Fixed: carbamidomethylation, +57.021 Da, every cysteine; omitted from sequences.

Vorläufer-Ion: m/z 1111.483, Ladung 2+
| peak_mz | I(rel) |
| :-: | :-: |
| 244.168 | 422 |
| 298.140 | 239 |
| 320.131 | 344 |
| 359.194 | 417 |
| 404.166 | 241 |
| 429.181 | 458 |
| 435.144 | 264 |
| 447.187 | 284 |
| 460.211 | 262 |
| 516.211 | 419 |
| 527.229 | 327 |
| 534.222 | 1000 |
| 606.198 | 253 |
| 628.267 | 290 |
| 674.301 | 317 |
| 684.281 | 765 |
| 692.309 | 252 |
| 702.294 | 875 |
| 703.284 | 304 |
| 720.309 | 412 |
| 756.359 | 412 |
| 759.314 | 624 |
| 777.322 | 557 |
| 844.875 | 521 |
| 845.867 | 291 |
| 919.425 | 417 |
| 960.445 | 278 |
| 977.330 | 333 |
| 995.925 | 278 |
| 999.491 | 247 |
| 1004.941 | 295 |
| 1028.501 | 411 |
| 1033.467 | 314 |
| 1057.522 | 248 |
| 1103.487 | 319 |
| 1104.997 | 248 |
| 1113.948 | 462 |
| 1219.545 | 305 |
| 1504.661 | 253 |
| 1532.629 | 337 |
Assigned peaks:
y2: 244.168
y3: 359.194
y6: 756.359
y7: 919.425
y8: 1033.467
y9: 1219.545
y13^2: 844.875
b4: 447.187
b5: 534.222
b6: 720.309
b7: 777.322
y16-NH3^2: 995.925
b3-H2O: 298.140
b4-H2O: 429.181
b5-H2O: 516.211
b6-H2O: 702.294
b7-H2O: 759.314
a6: 692.309
internal TMS: 320.131
internal PEWN: 527.229
Top hit: DVTMSWGPEWNYSFYDPK [99%]
PTMs: none | Formula: C104H136N22O31S | Calculated monoisotopic mass: 2220.9463 Da | Protein: Glycosyl hydrolase family 13 catalytic domain-containing protein (EDS130_LOCUS26417, A0A814MS00) | Location: 292-309 | Order taken from the database: D1-M4, P8-E9, S13-Y15, P17-K18

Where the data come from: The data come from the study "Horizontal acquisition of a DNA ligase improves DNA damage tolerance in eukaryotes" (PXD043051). Sample species: Adineta vaga. Conditions of this sample: material: whole animal soluble protein extract. Proteolysis: trypsin. MS instrument: timsTOF Pro.